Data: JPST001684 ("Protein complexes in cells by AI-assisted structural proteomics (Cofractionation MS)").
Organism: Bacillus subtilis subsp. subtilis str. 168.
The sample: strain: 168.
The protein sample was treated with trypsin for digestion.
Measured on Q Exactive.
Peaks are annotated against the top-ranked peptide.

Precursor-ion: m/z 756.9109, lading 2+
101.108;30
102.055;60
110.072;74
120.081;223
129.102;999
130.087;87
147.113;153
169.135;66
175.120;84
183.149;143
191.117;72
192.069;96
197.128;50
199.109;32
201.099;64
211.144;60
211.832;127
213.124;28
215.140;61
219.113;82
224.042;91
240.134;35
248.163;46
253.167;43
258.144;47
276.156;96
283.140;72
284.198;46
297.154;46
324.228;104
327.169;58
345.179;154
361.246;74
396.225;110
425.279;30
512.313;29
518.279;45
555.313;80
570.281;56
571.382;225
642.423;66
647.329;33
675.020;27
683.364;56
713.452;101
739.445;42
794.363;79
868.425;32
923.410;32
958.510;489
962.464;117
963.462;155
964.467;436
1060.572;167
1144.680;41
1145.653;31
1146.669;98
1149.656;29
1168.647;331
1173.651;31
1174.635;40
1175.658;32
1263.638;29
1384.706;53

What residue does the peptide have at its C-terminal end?
The residue is lysine (K).

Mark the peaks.
101.108,a1
102.055,imm E
129.102,y1-H2O
130.087,y1-NH3
147.113,y1
199.109,b2-NH3
258.144,y2-H2O
276.156,y2
327.169,b3-H2O
345.179,b3
425.279,internal IPTL
518.279,y4
555.313,b5
570.281,internal PTLEE
647.329,y5
683.364,internal PTLEEI
958.510,y8
1168.647,y10
1384.706,y12

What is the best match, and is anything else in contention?
KSEPIPTLEEIEK
Conf.: 99%